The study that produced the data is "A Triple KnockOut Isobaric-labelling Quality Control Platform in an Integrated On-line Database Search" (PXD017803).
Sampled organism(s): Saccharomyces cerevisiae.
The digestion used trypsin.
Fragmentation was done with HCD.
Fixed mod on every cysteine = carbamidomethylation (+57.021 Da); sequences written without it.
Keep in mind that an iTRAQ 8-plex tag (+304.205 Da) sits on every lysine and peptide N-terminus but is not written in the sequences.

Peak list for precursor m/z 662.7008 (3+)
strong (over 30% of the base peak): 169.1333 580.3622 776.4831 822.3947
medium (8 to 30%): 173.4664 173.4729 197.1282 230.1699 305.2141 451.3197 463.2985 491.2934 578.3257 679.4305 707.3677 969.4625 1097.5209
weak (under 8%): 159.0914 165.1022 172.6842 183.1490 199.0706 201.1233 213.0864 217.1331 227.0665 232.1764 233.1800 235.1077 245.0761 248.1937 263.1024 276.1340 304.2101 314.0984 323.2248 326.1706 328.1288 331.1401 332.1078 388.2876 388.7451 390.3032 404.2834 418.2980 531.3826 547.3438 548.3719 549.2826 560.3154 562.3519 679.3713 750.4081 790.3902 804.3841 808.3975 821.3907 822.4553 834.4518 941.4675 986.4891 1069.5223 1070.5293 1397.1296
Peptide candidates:
  WSEDFQIPVEK (very strong)
PTMs: only the fixed ones
Theoretical neutral mass: 1985.0720 Da
Precursor error: +4.3 ppm
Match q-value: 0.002
Neutral mass: 1985.081 Da
Marked peaks: 822.3947 b4, 580.3622 y2, 776.4831 y4, 169.1333 internal PV-CO, 451.3197 y1, 491.2934 b1, 305.2141 cleaved tag, 969.4625 b5, 679.4305 y3, 707.3677 b3, 463.2985 a1, 1097.5209 b6, 578.3257 b2, 197.1282 internal PV, 235.1077 internal DF-CO, 562.3519 y2-H2O, 941.4675 a5, 276.1340 internal FQ, 326.1706 internal PVE, 679.3713 a3, 560.3154 b2-H2O, 804.3841 b4-H2O, 388.7451 y4++, 332.1078 internal SED, 314.0984 internal SED-H2O, 263.1024 internal DF, 1070.5293 a6 isotope, 159.0914 W immonium, 1069.5223 a6, 245.0761 internal ED, 227.0665 internal ED-H2O